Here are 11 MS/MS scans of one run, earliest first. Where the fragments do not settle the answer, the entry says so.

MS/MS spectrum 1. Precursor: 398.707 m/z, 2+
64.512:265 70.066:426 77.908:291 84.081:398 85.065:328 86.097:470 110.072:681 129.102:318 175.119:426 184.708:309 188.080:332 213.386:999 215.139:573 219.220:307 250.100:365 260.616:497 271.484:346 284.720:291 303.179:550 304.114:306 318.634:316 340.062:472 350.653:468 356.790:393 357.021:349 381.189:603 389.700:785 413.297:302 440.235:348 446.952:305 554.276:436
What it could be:
  ELNHGAR, 80%
  another sequence or form, 20%
Interpreted peaks:
Imm-L/I	86.10
Imm-H	110.07
y1	175.12
a2	215.14
y3	303.18
precursor-H2O²⁺	389.70
y4	440.24
y5	554.28

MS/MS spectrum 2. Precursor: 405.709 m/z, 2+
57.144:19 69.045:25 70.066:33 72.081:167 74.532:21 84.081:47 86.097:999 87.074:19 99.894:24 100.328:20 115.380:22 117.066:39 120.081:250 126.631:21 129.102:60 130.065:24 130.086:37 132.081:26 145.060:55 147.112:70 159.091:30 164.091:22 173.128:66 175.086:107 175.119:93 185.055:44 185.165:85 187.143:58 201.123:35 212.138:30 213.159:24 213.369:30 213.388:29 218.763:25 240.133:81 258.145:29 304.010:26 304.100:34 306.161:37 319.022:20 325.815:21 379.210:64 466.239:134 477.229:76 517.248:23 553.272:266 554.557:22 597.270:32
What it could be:
  GSISSGFR, 75%
  another sequence or form, 25%
Interpreted peaks:
Imm-L/I	86.10
a2	117.07
Imm-F	120.08
b2	145.06
int SI-CO	173.13
y1	175.12
int SI	201.12
b3-H2O	240.13
b3	258.15
y3	379.21
y4	466.24
y5	553.27

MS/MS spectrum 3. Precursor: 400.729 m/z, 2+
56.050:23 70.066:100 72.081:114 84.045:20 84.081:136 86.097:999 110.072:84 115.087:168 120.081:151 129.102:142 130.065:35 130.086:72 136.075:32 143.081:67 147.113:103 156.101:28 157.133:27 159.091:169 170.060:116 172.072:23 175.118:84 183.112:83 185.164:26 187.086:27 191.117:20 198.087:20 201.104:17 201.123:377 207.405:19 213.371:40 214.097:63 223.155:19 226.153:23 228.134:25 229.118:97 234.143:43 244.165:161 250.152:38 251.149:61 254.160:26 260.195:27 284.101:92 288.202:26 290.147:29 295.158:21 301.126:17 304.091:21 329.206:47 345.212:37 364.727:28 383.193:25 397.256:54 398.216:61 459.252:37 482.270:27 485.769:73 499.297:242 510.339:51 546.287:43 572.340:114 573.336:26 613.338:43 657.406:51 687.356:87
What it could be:
  LDINTPK, 95%
Bonds covered: 5 of 6; Order not fixed by the main ion series: L1-D2
Interpreted peaks:
Imm-P	70.07
Imm-K-NH3	84.08
Imm-L/I	86.10
y1-H2O	129.10
y1-NH3	130.09
y1	147.11
a2	201.12
y2-H2O	226.15
int IN	228.13
b2	229.12
y2	244.17
y3	345.21
y4	459.25
y5	572.34

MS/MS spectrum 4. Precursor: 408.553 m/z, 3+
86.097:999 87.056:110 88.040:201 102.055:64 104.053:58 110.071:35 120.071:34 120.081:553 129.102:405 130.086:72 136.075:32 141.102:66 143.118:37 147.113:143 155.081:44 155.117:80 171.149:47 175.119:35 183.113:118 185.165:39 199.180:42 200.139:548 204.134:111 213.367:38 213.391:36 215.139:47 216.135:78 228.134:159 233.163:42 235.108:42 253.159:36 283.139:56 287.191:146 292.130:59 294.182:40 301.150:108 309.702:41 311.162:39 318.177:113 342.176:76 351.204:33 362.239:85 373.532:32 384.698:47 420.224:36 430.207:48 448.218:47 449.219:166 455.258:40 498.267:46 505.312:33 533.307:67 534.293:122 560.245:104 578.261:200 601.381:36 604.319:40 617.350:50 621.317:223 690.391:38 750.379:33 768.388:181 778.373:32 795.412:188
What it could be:
  LKSGFLEMNGK, 98%
Bonds covered: 7 of 10; Order not fixed by the main ion series: L1-S3, G4-F5
Interpreted peaks:
Imm-L/I	86.10
Imm-N	87.06
Imm-E	102.06
Imm-M	104.05
Imm-F	120.08
y1-H2O	129.10
y1-NH3	130.09
y1	147.11
y2	204.13
int SGF	292.13
y3-NH3	301.15
y3	318.18
int KSGF	420.22
y8²⁺	448.22
y4	449.22
a5	505.31
b5	533.31
y5-H2O	560.25
y5	578.26
Likely interfering peptide: NINLFSGDSKK, 3+, precursor 408.22. Ions: b2 228.13, b3 342.18, y3 362.24, b4 455.26, y6 621.32, y7 768.39

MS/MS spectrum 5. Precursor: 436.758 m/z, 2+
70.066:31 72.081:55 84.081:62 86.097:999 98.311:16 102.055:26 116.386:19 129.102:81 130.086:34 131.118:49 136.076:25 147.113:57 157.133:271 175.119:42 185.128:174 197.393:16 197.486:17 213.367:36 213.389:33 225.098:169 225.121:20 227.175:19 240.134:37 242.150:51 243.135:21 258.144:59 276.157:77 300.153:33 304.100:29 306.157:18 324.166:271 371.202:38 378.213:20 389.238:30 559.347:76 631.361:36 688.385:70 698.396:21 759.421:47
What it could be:
  LAEGLIEK, 80%
  IAGELIEK, 10%
Different peptides fit this precursor.
Interpreted peaks for the first candidate:
Imm-K-NH3	84.08
Imm-L/I	86.10
Imm-E	102.06
y1-H2O	129.10
y1-NH3	130.09
y1	147.11
a2	157.13
b2	185.13
int LI	227.18
int IE	243.14
y2-H2O	258.14
y2	276.16
int EGL	300.15
y3	389.24
y5	559.35
y6	688.39
y7	759.42

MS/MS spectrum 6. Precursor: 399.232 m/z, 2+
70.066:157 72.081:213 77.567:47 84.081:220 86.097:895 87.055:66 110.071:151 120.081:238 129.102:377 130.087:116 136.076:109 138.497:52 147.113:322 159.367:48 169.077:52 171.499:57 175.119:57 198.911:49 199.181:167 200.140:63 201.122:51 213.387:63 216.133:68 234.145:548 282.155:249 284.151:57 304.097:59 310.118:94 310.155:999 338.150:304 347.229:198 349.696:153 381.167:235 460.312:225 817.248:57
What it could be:
  HEALISK, 60%
  another sequence or form, 40%
Interpreted peaks:
Imm-K-NH3	84.08
Imm-L/I	86.10
Imm-H	110.07
y1-H2O	129.10
y1-NH3	130.09
y1	147.11
int IS	201.12
y2-H2O	216.13
y2	234.15
b3	338.15
y3	347.23
y4	460.31

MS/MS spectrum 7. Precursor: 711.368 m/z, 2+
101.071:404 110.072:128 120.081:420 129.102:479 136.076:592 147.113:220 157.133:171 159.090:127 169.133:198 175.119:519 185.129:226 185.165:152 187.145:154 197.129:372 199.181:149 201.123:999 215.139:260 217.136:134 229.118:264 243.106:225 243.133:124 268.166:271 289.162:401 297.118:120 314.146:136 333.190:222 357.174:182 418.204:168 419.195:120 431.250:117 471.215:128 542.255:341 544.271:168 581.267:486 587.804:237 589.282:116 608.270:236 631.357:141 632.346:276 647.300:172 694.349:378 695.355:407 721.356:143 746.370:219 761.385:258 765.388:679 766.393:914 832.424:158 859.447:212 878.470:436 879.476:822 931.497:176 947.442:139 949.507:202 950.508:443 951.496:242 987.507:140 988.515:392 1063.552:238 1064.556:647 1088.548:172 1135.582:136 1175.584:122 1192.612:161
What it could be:
  YGITQLVLDEDR, 90%
Bonds covered: 7 of 11; Order not fixed by the main ion series: Y1-I3, L8-D9, E10-D11
Interpreted peaks:
Imm-Q	101.07
Imm-Y	136.08
y1	175.12
y3	419.20
y5	647.30
y6	746.37
y7	859.45
y8	987.51
y9	1088.55

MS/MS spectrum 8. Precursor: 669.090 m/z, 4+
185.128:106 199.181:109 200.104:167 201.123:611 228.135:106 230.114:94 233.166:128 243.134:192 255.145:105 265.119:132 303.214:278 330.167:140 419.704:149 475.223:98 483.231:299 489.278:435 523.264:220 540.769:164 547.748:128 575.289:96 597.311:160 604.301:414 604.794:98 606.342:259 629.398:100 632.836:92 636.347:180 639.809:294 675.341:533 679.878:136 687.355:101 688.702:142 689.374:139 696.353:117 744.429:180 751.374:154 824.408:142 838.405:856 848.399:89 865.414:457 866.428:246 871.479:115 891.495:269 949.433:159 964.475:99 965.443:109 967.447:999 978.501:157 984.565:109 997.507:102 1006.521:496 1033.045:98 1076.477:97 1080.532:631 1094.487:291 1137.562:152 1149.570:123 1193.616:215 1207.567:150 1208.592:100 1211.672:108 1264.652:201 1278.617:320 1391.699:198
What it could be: no confident match
Several fragments fit a peptide of similar m/z: AGAMDFDDLLLR, 2+, precursor 668.83. Ions: b3 200.10, y5 629.40, y6 744.43, y7 891.50, y8 1006.52, y9 1137.56, y10 1208.59

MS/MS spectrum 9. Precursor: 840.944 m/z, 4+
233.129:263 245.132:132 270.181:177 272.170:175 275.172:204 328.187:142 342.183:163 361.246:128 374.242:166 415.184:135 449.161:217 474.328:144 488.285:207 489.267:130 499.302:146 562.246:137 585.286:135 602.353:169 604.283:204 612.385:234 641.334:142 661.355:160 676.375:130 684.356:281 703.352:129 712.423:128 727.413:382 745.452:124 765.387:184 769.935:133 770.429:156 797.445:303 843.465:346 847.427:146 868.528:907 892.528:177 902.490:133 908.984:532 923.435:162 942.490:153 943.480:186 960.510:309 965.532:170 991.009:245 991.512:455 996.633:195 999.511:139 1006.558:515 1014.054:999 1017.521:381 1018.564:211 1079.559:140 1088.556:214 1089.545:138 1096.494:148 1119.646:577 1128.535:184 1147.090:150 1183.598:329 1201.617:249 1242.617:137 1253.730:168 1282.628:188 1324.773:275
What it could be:
  VGLLDADIYGPSMPIM[+15.9949]FDVANEKPLAVNVAGK, 60%
  VGLLDADIYGPSM[+15.9949]PIMFDVANEKPLAVNVAGK, 25%
The doubt is over which residue is modified.
Interpreted peaks for the first candidate:
b3	270.18
y3	275.17
int MPI	342.18
y4	374.24
int LDAD	415.18
y5	488.29
b7	684.36
b8	797.45
y9	868.53
b9-H2O	942.49
b9	960.51
y10	996.63
b10-H2O	999.51
b10	1017.52
b12-H2O	1183.60
b12	1201.62

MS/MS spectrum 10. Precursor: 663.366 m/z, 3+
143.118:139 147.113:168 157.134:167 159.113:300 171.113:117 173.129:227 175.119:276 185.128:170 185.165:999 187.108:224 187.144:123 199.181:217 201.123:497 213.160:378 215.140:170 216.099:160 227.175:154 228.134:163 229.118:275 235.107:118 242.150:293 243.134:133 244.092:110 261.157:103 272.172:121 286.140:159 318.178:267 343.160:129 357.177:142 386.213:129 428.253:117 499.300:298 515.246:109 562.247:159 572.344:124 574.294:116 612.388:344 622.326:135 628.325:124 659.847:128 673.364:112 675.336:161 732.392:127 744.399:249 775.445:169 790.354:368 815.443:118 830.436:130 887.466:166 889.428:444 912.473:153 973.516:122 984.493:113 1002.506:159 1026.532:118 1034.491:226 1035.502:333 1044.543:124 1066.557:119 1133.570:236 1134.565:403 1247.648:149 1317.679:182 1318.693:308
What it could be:
  IQVSLFNILEEGDIQIR with an M+1 precursor, 25%
  another sequence or form, 75%
Interpreted peaks:
y1	175.12
b2	242.15
b4	428.25
y14-NH3²⁺	815.44
y7	830.44

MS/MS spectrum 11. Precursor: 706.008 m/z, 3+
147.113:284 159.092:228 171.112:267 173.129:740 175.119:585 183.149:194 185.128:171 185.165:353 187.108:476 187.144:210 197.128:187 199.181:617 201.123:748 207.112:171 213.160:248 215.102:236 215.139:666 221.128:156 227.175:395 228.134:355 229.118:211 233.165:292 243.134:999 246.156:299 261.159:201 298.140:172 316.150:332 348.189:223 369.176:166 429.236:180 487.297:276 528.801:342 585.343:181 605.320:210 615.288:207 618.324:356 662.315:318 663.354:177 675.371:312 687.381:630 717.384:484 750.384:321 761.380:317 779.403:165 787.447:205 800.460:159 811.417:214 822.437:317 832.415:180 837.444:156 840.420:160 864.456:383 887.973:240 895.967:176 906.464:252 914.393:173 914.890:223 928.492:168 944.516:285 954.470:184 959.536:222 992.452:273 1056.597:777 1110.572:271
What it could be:
  DVTAAGFLNDSAGFSAMINSK, 90%
Bonds covered: 8 of 20; Order not fixed by the main ion series: D1-V2, A4-F7, L8-A12, G13-F14, A16-I18, N19-S20
Interpreted peaks:
y1	147.11
a2	187.11
b2	215.10
b3-H2O	298.14
b3	316.15
y3	348.19
b4-H2O	369.18
b7	662.32
y6	663.35
y7	750.38
y9	954.47

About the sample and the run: Taxonomy: Maribacter sp. MAR_2009_72. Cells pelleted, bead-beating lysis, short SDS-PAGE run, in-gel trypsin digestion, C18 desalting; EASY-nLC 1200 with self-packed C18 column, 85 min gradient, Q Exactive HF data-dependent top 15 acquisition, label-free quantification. Recorded for this sample: strain: MAR_2009_72 (DSM 29384); material: cells; medium: HaHa_100V with 0.3 g/L casamino acids; treatment: galactose; dose: 2 g/L; time: harvest at OD600 0.25. Proteins were cut into peptides with trypsin. Instrument and fragmentation method: Q Exactive HF, HCD.